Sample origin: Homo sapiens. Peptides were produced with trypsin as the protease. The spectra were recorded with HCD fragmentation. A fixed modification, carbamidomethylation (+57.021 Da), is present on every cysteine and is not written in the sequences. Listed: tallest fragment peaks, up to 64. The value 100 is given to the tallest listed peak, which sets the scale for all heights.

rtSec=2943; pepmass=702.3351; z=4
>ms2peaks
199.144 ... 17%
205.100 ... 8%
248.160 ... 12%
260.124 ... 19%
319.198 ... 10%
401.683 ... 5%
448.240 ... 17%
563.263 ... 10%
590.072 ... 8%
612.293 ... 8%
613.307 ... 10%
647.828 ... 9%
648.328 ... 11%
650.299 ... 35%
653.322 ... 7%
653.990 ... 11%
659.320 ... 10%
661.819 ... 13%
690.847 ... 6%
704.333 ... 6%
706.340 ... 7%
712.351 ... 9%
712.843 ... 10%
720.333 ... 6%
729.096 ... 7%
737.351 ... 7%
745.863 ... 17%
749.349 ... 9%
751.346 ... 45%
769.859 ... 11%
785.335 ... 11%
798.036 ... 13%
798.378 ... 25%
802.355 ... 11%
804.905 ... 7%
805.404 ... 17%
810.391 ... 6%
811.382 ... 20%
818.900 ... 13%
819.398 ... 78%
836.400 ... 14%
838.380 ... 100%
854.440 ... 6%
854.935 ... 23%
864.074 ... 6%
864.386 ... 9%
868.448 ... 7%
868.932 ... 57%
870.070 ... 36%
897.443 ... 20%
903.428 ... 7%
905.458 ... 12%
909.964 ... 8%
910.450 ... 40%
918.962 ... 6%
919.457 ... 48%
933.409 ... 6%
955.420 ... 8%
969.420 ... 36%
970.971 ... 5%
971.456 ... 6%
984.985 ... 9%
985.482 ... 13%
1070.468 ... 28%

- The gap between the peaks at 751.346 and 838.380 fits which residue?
  The distance between the peaks is 87.034, which fits the residue mass of serine (S), 87.032.

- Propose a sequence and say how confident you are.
  VVTN(+0.98)ARSPGARCYGFVTMSTSDEATK
Est. probability: 99%
Alternative assignments: none found

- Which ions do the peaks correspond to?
  y2	248.16
y3	319.20
y4	448.24
y5	563.26
y6	650.30
y7	751.35
y8	838.38
y9	969.42
y10	1070.47
y22^3	798.04
y24^3	870.07
b2	199.14
b14^2	745.86
b15^2	819.40
b16^2	868.93
b17^2	919.46
b17^3	613.31
b14-NH3^2	737.35
b15-H2O^2	810.39
b17-H2O^2	910.45

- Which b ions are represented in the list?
  b2, b14, b15, b16 and b17.

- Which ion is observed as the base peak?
  It is y8 at m/z 838.380: the last 8 residues (STSDEATK), charge 1+.

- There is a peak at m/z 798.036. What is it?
  You are looking at y22^3 at m/z 798.036, which corresponds to the last 22 residues (ARSPGARCYGFVTMSTSDEATK), charge 3+.